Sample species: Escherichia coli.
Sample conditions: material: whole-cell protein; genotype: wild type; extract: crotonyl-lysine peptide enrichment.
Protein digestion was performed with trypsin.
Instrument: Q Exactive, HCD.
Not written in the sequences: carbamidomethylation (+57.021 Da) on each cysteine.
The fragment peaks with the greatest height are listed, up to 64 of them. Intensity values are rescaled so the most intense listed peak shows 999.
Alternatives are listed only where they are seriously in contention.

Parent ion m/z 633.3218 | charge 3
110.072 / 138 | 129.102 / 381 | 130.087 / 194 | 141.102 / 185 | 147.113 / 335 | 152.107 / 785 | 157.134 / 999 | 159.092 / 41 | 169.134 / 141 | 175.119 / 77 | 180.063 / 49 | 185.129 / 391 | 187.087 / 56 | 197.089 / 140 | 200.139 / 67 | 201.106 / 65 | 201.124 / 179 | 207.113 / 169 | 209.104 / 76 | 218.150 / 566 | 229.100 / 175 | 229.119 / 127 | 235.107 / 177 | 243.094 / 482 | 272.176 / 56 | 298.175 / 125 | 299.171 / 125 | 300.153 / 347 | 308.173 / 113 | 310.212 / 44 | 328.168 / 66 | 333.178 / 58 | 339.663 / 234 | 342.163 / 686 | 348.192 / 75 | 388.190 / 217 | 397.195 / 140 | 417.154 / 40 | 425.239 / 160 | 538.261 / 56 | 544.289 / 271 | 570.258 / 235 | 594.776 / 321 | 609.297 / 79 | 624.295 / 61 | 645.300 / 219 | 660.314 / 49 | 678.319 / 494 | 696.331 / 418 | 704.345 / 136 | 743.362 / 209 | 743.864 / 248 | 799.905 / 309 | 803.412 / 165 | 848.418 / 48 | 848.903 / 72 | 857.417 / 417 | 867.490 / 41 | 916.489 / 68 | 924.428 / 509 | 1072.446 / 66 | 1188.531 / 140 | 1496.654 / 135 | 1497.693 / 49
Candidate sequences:
1. ALDLK[+68.0262]TPGREDATEDAK | very strong
Modified residues: crotonylation on K5
Formula: C80H132N22O31
Monoisotopic mass: 1896.9429 Da
Matched intensity: 43%
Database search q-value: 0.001
Order not fixed by the main ion series: A1-L2, P7-E14
Labelled peaks: 129.10 (y1-H2O), 130.09 (y1-NH3), 147.11 (y1), 157.13 (a2), 185.13 (b2), 200.14 (y2-H2O), 201.12 (y2-NH3), 218.15 (y2), 300.15 (b3), 333.18 (y3), 425.24 (internal-DLK[+68.0262]), 594.78 (y11^2), 645.30 (y12^2), 743.36 (y13^2), 743.86 (y13^2 13C), 799.91 (y14^2), 848.42 (y15-H2O^2), 848.90 (y15-NH3^2), 857.42 (y15^2), 1188.53 (y11)